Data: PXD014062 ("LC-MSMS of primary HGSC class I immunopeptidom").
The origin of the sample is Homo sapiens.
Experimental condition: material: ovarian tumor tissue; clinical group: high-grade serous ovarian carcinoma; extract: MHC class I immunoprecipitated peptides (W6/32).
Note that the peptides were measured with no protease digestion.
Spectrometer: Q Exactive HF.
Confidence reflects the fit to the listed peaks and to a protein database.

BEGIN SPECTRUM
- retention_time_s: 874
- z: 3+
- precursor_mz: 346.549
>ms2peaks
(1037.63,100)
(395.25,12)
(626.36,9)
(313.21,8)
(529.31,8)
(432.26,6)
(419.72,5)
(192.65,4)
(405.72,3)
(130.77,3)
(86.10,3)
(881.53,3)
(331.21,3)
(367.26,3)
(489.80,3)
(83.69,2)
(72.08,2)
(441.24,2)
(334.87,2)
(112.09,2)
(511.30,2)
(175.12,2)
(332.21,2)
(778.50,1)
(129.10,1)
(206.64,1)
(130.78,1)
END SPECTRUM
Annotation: 1037.63 is precursor | 395.25 is b3-NH3 | 626.36 is y6 | 313.21 is b2 | 529.31 is y5 | 432.26 is y4 | 881.53 is y8 | 331.21 is y3 | 72.08 is immonium V | 112.09 is immonium R-NH3 | 511.30 is y5-H2O | 175.12 is y1 | 206.64 is b3^2
First choice: RRVPPTVGR (99%)
Modifications: none
Calculated mass: 1036.6254 Da
Share of listed intensity explained: 81%
Cleavages seen: 7 of 8
Protein match: Pseudokinase FAM20A (FAM20A, Q96MK3)
Location: 276-284
Measured neutral mass: 1036.625 Da